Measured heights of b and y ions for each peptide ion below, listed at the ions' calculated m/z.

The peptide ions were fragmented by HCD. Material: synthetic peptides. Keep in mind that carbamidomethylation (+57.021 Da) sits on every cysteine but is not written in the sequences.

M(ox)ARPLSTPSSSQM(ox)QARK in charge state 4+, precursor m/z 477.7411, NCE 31
147.113 ... 65 "y1"
236.620 ... 28 "b4++"
293.163 ... 27 "b5++"
303.214 ... 26 "y2"
336.679 ... 49 "b6++"
374.251 ... 68 "y3"
375.181 ... 77 "b3"
379.189 ... 379 "y10+++"
389.205 ... 35 "y6++"
432.721 ... 62 "y7++"
472.234 ... 60 "b4"
476.237 ... 127 "y8++"
479.245 ... 27 "b9++"
502.310 ... 96 "y4"
519.753 ... 342 "y9++"
563.962 ... 25 "y15+++"
568.280 ... 999 "y10++"
585.318 ... 237 "b5"
587.641 ... 25 "y16+++"
618.804 ... 54 "y11++"
649.345 ... 97 "y5"
662.320 ... 20 "y12++"
672.350 ... 294 "b6"
773.397 ... 170 "b7"
777.404 ... 31 "y6"
864.436 ... 31 "y7"
951.468 ... 72 "y8"
1038.500 ... 62 "y9"

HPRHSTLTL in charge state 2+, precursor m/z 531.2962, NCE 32
132.102 ... 240 "y1"
233.150 ... 632 "y2"
235.119 ... 184 "b2"
358.683 ... 847 "b6++"
415.225 ... 510 "b7++"
462.767 ... 145 "y8++"
465.749 ... 633 "b8++"
716.359 ... 180 "b6"
827.473 ... 130 "y7"
829.443 ... 386 "b7"
924.526 ... 999 "y8"

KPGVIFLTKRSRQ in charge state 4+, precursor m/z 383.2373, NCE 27
147.076 ... 26 "y1"
226.155 ... 47 "b2"
259.156 ... 4 "y6+++"
273.659 ... 4 "y4++"
283.176 ... 28 "b3"
296.851 ... 16 "y7+++"
337.706 ... 30 "y5++"
345.873 ... 63 "y8+++"
382.245 ... 331 "b4"
383.568 ... 26 "y9+++"
388.230 ... 311 "y6++"
390.210 ... 11 "y3"
435.598 ... 7 "y11+++"
444.772 ... 643 "y7++"
467.949 ... 185 "y12+++"
495.329 ... 163 "b5"
518.307 ... 999 "y8++"
574.849 ... 142 "y9++"
624.383 ... 34 "y10++"
642.397 ... 44 "b6"
652.893 ... 147 "y11++"
775.453 ... 4 "y6"

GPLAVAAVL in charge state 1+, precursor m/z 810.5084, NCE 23
231.170 ... 4 "y2"
268.166 ... 15 "b3"
339.203 ... 59 "b4"
373.245 ... 6 "y4"
438.271 ... 231 "b5"
472.313 ... 27 "y5"
509.308 ... 240 "b6"
543.350 ... 14 "y6"
580.345 ... 644 "b7"
679.414 ... 999 "b8"

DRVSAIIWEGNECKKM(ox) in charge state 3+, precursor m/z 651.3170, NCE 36
166.053 ... 234 "y1"
272.135 ... 20 "b2"
291.641 ... 19 "y4++"
294.148 ... 155 "y2"
321.682 ... 20 "b6++"
356.162 ... 10 "y5++"
378.224 ... 14 "b7++"
413.183 ... 34 "y6++"
422.243 ... 97 "y3"
441.694 ... 122 "y7++"
458.236 ... 26 "b4"
471.264 ... 60 "b8++"
506.215 ... 55 "y8++"
529.273 ... 435 "b5"
535.785 ... 10 "b9++"
582.274 ... 112 "y4"
599.255 ... 51 "y9++"
642.357 ... 999 "b6"
655.797 ... 10 "y10++"
711.316 ... 43 "y5"
755.441 ... 863 "b7"
791.374 ... 14 "y13++"
825.359 ... 34 "y6"
882.381 ... 168 "y7"
893.949 ... 7 "b15++"
941.520 ... 134 "b8"
1011.423 ... 74 "y8"
1070.563 ... 37 "b9"
1127.584 ... 15 "b10"
1197.503 ... 43 "y9"

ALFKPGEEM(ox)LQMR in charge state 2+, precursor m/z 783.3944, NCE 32
175.119 ... 46 "y1"
185.128 ... 230 "b2"
332.197 ... 103 "b3"
460.292 ... 9 "b4"
553.752 ... 159 "y9++"
557.345 ... 33 "b5"
617.800 ... 183 "y10++"
691.334 ... 61 "y11++"
694.337 ... 34 "y5"
743.409 ... 10 "b7"
823.380 ... 41 "y6"
952.423 ... 25 "y7"
1009.444 ... 71 "y8"
1106.497 ... 999 "y9"
1234.592 ... 39 "y10"
1381.660 ... 15 "y11"

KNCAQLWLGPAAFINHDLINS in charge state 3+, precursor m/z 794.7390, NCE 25
106.050 ... 20 "y1"
220.093 ... 581 "y2"
333.177 ... 114 "y3"
403.176 ... 12 "b3"
451.221 ... 120 "b7++"
507.763 ... 59 "b8++"
536.274 ... 100 "b9++"
536.775 ... 62 "y9++"
602.271 ... 54 "b5"
620.319 ... 45 "b11++"
655.837 ... 115 "b12++"
656.338 ... 212 "y12++"
684.849 ... 35 "y13++"
698.347 ... 67 "y6"
715.356 ... 203 "b6"
729.372 ... 72 "b13++"
741.391 ... 37 "y14++"
785.914 ... 80 "b14++"
812.390 ... 69 "y7"
901.435 ... 230 "b7"
911.464 ... 40 "b16++"
925.474 ... 78 "y8"
968.978 ... 149 "b17++"
1014.519 ... 252 "b8"
1025.520 ... 717 "b18++"
1070.536 ... 20 "y19++"
1071.540 ... 269 "b9"
1072.542 ... 215 "y9"
1082.062 ... 999 "b19++"
1139.083 ... 65 "b20++"
1143.579 ... 72 "y10"
1310.667 ... 21 "b12"
1311.669 ... 79 "y12"
1368.691 ... 70 "y13"